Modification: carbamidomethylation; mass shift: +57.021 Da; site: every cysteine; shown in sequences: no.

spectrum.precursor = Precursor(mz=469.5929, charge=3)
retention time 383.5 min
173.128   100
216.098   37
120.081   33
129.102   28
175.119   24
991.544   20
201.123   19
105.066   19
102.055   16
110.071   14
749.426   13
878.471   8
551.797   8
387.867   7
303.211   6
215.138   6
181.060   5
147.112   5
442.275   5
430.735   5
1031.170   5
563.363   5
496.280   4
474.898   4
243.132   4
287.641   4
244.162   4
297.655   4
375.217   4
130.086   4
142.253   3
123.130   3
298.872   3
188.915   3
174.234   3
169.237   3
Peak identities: 175.119 -> y1, 303.211 -> y2, 563.363 -> y4, 749.426 -> y6, 375.217 -> y6++, 878.471 -> y7, 991.544 -> y8, 496.280 -> y8++, 201.123 -> b2, 430.735 -> y7-H2O++, 551.797 -> y9-NH3++, 173.128 -> a2, 215.138 -> IE-CO internal, 216.098 -> SQ internal, 243.132 -> IE internal, 102.055 -> E immonium, 120.081 -> F immonium
Leading candidate: SLSQIEGEFLKR, almost certain, 99%
Elemental formula: C62H103N17O20; Precursor mass error: +0.2 ppm; Intensity explained: 71%; Backbone bonds with an ion: 7 of 11; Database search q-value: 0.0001; Protein: EF-hand domain-containing protein (TRIADDRAFT_54259, B3RRJ3); Protein positions: 308-319; Residues whose order the peaks leave open: S1-L2, S3-Q4, G7-E8, F9-L10

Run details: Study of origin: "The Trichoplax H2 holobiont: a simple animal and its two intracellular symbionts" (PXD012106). organism=Trichoplax sp. H2. The sample: material: whole animals. The enzyme used for digestion was trypsin. The peptide ions were fragmented by HCD; the mass spectrometer was Q Exactive.